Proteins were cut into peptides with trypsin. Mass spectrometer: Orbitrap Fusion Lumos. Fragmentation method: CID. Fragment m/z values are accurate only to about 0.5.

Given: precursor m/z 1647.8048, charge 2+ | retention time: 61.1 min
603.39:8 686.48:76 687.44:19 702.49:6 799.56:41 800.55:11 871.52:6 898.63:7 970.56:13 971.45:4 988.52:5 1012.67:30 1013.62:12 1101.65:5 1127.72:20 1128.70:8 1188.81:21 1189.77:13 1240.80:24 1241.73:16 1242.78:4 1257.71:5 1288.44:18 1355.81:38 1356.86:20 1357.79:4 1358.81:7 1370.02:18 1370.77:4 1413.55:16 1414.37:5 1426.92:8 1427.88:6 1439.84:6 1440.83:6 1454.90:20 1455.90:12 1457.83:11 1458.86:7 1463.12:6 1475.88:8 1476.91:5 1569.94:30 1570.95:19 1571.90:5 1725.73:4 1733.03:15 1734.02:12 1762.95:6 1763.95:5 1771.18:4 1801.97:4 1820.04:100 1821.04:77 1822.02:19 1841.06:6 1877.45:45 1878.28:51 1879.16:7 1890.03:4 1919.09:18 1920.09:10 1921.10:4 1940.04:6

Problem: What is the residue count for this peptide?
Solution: A total of 30 residues.

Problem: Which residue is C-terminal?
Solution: Arginine, written R.

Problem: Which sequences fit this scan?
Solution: LSAVVSYPNADSATVSYDVDLDNVLPEWVR, 99%

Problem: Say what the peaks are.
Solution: y15 at 1820.04, y15 isotope at 1821.04, y5 at 686.48, y6 at 799.56, y11 at 1355.81, y13 at 1569.94, y8 at 1012.67, y10 at 1240.80, y12 at 1454.90, y9 at 1127.72, y11 isotope at 1356.86, y13 isotope at 1570.95, y5 isotope at 687.44, y24++ at 1370.02, y16 at 1919.09, y23++ at 1288.44, y10 isotope at 1241.73, y25++ at 1413.55, y14 at 1733.03, y8 isotope at 1013.62, y12 isotope at 1455.90, y14 isotope at 1734.02, y6 isotope at 800.55, b15-H2O at 1457.83, y16 isotope at 1920.09, y9 isotope at 1128.70, b15 at 1475.88, y7 at 898.63, b14-H2O at 1358.81, y26++ at 1463.12, b7-H2O at 702.49, b18 at 1841.06, b19 at 1940.04, b13-H2O at 1257.71, b15 isotope at 1476.91, y15-H2O at 1801.97

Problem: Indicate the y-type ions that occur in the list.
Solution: y5, y6, y7, y8, y9, y10, y11, y12, y13, y14, y15, y16, y23, y24, y25 and y26.

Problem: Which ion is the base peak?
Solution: It is y15 at m/z 1820.04: the last 15 residues (SYDVDLDNVLPEWVR), charge 1+.

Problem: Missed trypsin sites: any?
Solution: None were missed.